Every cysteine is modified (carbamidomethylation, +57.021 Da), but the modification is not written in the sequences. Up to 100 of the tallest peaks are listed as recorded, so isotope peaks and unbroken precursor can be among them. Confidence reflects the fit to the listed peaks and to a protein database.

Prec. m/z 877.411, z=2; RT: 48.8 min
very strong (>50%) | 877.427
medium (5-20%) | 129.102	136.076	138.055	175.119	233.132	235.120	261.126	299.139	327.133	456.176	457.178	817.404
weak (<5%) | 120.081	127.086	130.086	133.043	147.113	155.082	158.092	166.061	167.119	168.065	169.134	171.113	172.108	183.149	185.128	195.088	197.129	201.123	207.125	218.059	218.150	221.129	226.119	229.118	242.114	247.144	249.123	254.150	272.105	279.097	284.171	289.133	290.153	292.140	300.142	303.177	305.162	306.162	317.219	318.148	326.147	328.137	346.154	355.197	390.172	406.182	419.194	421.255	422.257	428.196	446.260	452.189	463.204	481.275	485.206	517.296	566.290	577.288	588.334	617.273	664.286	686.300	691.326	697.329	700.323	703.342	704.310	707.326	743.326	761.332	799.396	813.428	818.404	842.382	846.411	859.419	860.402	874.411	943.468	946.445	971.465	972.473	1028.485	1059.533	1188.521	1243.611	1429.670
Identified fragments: 147.11: y1; 218.15: y2; 317.22: y3; 446.26: y4; 517.30: y5; 588.33: y6; 817.40: y9; 946.45: y10; 1059.53: y11; 261.13: b2; 318.15: b3; 129.10: y1-H2O; 130.09: y1-NH3; 201.12: y2-NH3; 799.40: y9-H2O; 1243.61: y13-CH4SO; 1429.67: y15-CH4SO; 197.13: b2-CH4SO; 254.15: b3-CH4SO; 233.13: a2; 290.15: a3; 818.40: y9+i
Sequences that fit:
1) M[Oxidation]LGETM[Oxidation]LEGGDAAEVAK | good, 90%
PTMs: oxidation on M1 and oxidation on M6
Elemental formula: C71H120N18O29S2
Calculated mass: 1752.7910 Da
Intensity explained: 22%
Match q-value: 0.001
Source protein: Alcohol dehydrogenase, iron-containing (TDE_0051, Q73RN4)
Protein's organism: Treponema denticola

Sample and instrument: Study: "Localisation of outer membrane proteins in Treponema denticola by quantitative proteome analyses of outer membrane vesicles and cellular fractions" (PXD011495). In terms of species, the sample is from Treponema denticola ATCC 35405. Recorded for this sample: strain: ATCC 35405. Protease used: trypsin. Fragmentation by HCD; spectra measured on Q Exactive.